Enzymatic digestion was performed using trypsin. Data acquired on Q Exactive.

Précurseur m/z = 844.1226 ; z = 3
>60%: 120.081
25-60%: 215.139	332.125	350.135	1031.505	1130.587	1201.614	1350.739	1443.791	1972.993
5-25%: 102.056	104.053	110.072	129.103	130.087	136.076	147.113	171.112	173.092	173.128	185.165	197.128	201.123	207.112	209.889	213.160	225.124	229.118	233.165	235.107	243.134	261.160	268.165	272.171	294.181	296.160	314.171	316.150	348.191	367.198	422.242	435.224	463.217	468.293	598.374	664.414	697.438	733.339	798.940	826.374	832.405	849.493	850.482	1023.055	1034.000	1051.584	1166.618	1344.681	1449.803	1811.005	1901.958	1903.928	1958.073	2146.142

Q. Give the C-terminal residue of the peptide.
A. Arginine (R).

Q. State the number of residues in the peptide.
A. 24 residues.

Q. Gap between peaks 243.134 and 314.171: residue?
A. Difference 71.037, in line with alanine (A) (residue mass 71.037).

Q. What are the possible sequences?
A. ELAATSFLTFVALDSN(+0.98)GKPVPVPR, 95%

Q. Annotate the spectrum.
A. imm(F) at 120.081 | a2+ at 215.139 | y13+ at 1350.739 | b2+ at 243.134 | b3-H2O+ at 296.160 | y20+ at 2146.142 | b3+ at 314.171 | y4+ at 468.293 | y14+ at 1449.803 | y17+ at 1811.005 | y2+ at 272.171 | y11+ at 1166.618 | y19++ at 1023.055 | y10+ at 1051.584 | y6+ at 664.414 | internal-LDS at 316.150 | y15++ at 798.940 | y18+ at 1958.073 | b2-H2O+ at 225.124 | a1+ at 102.056 | internal-PVP at 294.181 | b4-H2O+ at 367.198 | internal-SFL at 348.191

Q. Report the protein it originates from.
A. Uncharacterized acyl-CoA thioester hydrolase YkhA (ykhA, P49851), residues 107 to 130.

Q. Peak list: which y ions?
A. y2, y4, y6, y10, y11, y13, y14, y15, y17, y18, y19 and y20.